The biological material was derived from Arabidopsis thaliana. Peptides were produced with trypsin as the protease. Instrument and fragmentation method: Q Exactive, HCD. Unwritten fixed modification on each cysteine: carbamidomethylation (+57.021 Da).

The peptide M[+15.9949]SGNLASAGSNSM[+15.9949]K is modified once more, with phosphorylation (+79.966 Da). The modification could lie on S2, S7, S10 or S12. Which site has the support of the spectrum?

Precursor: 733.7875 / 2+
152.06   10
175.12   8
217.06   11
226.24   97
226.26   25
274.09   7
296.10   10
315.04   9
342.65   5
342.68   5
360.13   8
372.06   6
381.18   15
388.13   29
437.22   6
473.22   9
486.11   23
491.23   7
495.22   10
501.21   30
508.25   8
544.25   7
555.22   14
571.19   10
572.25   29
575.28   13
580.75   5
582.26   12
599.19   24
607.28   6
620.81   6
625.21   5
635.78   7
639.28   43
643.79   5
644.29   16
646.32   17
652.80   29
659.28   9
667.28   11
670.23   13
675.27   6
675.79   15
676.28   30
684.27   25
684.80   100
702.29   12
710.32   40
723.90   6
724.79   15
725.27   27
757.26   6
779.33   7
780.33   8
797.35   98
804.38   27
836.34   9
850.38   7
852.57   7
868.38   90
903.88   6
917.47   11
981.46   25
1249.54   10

Placement on S2 fits y(8) at 797.35, y(9) at 868.38 and y(10) at 981.46; placement on S7 does not. The ion evidence from y(6) at 639.28, y(8) at 797.35 and y(9) at 868.38 matches a modified S2 and not a modification on S10. A fit to y(6) at 639.28, y(8) at 797.35 and y(9) at 868.38 is obtained with S2 and not with S12. The site turns out to be S2: M[+15.9949]S[+79.9663]GNLASAGSNSM[+15.9949]K.

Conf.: 0.99
Peak labels:
217.06  b(2)-H3PO4
274.09  b(3)-H3PO4
315.04  b(2)
372.06  b(3)
381.18  y(3)
388.13  b(4)-H3PO4
486.11  b(4)
495.22  y(4)
501.21  b(5)-H3PO4
571.19  a(5)
572.25  b(6)-H3PO4
575.28  y(6)-CH4SO
582.26  y(5)
599.19  b(5)
639.28  y(6)
646.32  y(7)-CH4SO
659.28  b(7)-H3PO4
670.23  b(6)
684.80  precursor-H3PO4++
710.32  y(7)
724.79  precursor-H2O++
725.27  precursor-NH3++
757.26  b(7)
779.33  y(8)-H2O
780.33  y(8)-NH3
797.35  y(8)
804.38  y(9)-CH4SO
850.38  y(9)-H2O
868.38  y(9)
917.47  y(10)-CH4SO
981.46  y(10)